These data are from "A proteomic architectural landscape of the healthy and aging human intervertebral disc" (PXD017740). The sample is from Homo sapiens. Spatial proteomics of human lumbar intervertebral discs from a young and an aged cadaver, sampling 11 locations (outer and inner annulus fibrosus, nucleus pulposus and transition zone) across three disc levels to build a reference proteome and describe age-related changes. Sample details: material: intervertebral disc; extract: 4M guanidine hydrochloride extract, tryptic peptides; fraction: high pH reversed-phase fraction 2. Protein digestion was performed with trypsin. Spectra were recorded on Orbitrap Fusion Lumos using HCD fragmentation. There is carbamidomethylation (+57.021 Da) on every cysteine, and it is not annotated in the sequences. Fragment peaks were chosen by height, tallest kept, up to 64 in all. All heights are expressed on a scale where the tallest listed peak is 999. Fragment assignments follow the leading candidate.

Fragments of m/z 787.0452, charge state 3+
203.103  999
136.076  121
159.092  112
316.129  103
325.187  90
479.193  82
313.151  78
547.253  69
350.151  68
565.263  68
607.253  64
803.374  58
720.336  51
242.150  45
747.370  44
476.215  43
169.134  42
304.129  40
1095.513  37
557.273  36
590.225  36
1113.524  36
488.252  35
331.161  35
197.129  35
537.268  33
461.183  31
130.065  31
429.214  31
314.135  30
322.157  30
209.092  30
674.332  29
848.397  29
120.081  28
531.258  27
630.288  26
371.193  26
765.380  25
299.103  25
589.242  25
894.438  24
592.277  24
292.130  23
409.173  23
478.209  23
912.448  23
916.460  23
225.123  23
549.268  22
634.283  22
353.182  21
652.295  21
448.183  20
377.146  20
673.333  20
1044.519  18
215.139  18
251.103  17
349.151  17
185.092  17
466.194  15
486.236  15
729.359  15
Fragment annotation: 120.081 -> imm F, 136.076 -> imm Y, 159.092 -> imm W, 169.134 -> internal PV-CO, 185.092 -> y(2)-H2O, 197.129 -> internal PV, 203.103 -> y(2), 242.150 -> internal IQ, 251.103 -> internal SY, 292.130 -> internal QY, 304.129 -> b(3)-H2O, 313.151 -> y(3)-H2O, 314.135 -> y(3)-NH3, 316.129 -> internal WE, 322.157 -> internal YW-CO, 325.187 -> internal PVQ, 331.161 -> y(3), 349.151 -> internal FSN, 350.151 -> internal YW, 353.182 -> internal EIQ-H2O, 371.193 -> internal EIQ, 409.173 -> b(4), 429.214 -> internal WEI, 448.183 -> b(5)-H2O, 461.183 -> internal YWE-H2O, 466.194 -> b(5), 478.209 -> internal QYW, 479.193 -> internal YWE, 488.252 -> internal PVQY, 537.268 -> a(6), 547.253 -> b(6)-H2O, 557.273 -> internal WEIQ, 565.263 -> b(6), 592.277 -> internal YWEI, 607.253 -> internal QYWE, 634.283 -> b(7)-H2O, 652.295 -> b(7), 674.332 -> internal PVQYW, 747.370 -> b(8)-H2O, 765.380 -> b(8), 803.374 -> internal PVQYWE, 894.438 -> b(9)-H2O, 912.448 -> b(9), 1095.513 -> b(11)-H2O, 1113.524 -> b(11)
Match: ASYSGVSLFSNPVQYWEIQPS
P(correct): 90%
Next best: none
Modifications: none; Formula: C109H155N25O34; Intensity explained: 85%; Bonds covered: 9 of 20; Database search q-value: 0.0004; Protein's organism: Homo sapiens; Residues the ladder does not order: A1-S4, S10-N11, P12-I18, P20-S21